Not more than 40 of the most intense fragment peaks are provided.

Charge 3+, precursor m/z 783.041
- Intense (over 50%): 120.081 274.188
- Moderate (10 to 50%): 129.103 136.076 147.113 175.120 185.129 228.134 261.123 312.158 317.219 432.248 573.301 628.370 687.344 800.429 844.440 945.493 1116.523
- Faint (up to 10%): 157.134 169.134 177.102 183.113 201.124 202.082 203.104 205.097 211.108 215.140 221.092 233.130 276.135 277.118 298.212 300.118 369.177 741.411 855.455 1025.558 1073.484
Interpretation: YGTPYFQNFINSDLNPSDVR, probability 90%
Mods: none
Molecular formula: C106H151N27O34
Calculated monoisotopic mass: 2346.0917 Da
Explained intensity: 57%
Observed mass: 2346.101 Da
Peak assignments:
- imm. F, 120.081
- imm. Y, 136.076
- y1, 175.120
- internal NS, 202.082
- b2, 221.092
- internal IN, 228.134
- internal PY-CO, 233.130
- internal PY, 261.123
- y2, 274.188
- internal FQ, 276.135
- internal PSD, 300.118
- y5, 573.301
- y6, 687.344
- y7, 800.429
- y10, 1116.523
Probably co-isolated: KVDDGLLNLGFEVTSEPVDGLK [z=3] - y1 147.113, y3 317.219, y4 432.248, y6 628.370, b7 741.411, y8 844.440, b8 855.455, y9 945.493, b10 1025.558

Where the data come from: Experimental condition: material: cell pellet. Digestion protease: trypsin. Mass spectrometer used: Q Exactive.